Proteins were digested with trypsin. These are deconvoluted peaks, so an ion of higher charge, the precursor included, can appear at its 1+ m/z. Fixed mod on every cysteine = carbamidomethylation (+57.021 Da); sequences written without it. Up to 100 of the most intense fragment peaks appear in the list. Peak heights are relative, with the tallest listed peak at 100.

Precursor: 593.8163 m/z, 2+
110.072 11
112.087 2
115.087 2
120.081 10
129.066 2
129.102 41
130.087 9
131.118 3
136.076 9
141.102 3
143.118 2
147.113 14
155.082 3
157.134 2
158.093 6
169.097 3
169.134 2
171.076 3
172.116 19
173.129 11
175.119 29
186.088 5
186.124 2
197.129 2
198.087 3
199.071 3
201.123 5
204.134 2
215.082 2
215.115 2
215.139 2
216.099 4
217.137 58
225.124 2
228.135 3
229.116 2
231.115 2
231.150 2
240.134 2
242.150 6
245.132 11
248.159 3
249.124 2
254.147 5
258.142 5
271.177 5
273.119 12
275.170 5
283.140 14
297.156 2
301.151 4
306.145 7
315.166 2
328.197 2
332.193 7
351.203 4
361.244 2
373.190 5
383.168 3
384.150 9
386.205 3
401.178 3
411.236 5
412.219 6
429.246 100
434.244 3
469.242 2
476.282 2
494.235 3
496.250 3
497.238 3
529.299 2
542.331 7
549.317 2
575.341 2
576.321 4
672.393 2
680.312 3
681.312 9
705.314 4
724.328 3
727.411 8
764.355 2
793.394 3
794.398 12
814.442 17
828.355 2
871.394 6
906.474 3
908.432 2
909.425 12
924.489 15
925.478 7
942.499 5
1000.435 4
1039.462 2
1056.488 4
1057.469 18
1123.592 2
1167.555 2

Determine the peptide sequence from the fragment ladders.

Precursor record: m/z 593.8163 | charge 2+ | neutral mass 1185.618 Da.

y series from the C-terminal end, starting value H2O + H+ (19.018):
y1 147.113: +128.095 = K
y2 275.170: +128.057 = Q
y3 332.193: +57.023 = G
y4 429.246: +97.053 = P
y5 542.331: +113.085 = L/I
y7 727.411: +185.080 = a mass that would fit A + N, or G + Q
y8 814.442: +87.031 = S
y9 942.499: +128.057 = Q
Step from the last y ion to MH+: 244.13 = a mass that would fit F + P, or L/I + M

The b series goes from the N-terminus, and its starting value is a proton (1.007):
b2 245.132: +244.125 = a mass that would fit F + P, or L/I + M
b3 373.190: +128.058 = Q

So far the sequence reads <gap 244.125>QS<gap 185.080>LPGQK, with masses in place of the unread parts. L stands for leucine or isoleucine, which have the same mass.

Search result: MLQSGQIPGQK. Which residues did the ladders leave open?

- ML: calculated 244.125, observed 244.125
- GQ: calculated 185.080, observed 185.080
Peptide mass: 1185.618 Da (calculated).

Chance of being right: 99%
Fragment matches:
129.102	y1-H2O
130.087	y1-NH3
147.113	y1
217.137	a2
245.132	b2
258.142	y2-NH3
273.119	internal QSG
275.170	y2
283.140	internal PGQ
315.166	y3-NH3
332.193	y3
373.190	b3
386.205	internal LQSG
401.178	internal QSGQ
411.236	y4-H2O
412.219	y4-NH3
429.246	y4
542.331	y5
727.411	y7
814.442	y8
924.489	y9-H2O
925.478	y9-NH3
942.499	y9